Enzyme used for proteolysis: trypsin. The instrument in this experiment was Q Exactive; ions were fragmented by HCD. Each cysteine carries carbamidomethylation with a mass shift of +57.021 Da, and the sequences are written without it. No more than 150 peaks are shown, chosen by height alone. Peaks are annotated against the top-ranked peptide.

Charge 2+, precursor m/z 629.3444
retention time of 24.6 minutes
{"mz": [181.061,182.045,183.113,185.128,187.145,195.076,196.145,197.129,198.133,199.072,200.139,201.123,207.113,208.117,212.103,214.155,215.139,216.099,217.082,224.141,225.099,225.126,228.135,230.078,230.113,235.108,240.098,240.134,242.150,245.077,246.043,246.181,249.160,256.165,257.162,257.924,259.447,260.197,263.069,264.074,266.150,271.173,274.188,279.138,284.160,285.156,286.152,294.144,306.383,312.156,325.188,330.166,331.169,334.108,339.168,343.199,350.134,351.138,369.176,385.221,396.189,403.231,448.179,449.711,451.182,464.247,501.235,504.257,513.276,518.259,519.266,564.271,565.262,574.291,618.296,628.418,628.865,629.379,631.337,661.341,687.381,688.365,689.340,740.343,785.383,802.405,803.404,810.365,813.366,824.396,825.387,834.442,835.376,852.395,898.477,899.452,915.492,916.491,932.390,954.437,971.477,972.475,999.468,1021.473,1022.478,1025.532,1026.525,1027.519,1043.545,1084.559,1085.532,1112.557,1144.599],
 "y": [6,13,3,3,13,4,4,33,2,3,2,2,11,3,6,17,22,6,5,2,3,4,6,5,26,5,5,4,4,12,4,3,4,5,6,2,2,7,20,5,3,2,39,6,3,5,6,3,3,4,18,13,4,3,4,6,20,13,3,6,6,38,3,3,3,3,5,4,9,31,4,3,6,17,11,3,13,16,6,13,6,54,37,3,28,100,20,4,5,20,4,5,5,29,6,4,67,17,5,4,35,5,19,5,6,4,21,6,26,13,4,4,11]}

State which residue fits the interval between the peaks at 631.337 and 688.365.
The spacing comes out at 57.028. That corresponds to glycine (G), residue mass 57.021.

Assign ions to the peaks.
a2	187.145
b2-H2O	197.129
b2-H2O iso1	198.133
internal IN-CO	200.139
internal TQ-H2O	212.103
internal QI-CO	214.155
b2	215.139
internal DE-CO	217.082
internal IN	228.135
internal TQ	230.113
internal QI	242.150
internal DE	245.077
y2-NH3	257.162
y2	274.188
internal ING	285.156
b3-H2O	325.188
b3	343.199
y3-H2O	385.221
y3	403.231
y4-NH3	501.235
y9-H2O++	513.276
y4	518.259
y4 iso1	519.266
y5	631.337
y6	688.365
y7-NH3	785.383
y7	802.405
y7 iso1	803.404
y8	915.492
y8 iso1	916.491
y9-H2O	1025.532
y9-NH3	1026.525
y9-NH3 iso1	1027.519
y9	1043.545
y10	1144.599

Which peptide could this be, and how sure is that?
ITQINGIDEVR (prob. 0.99)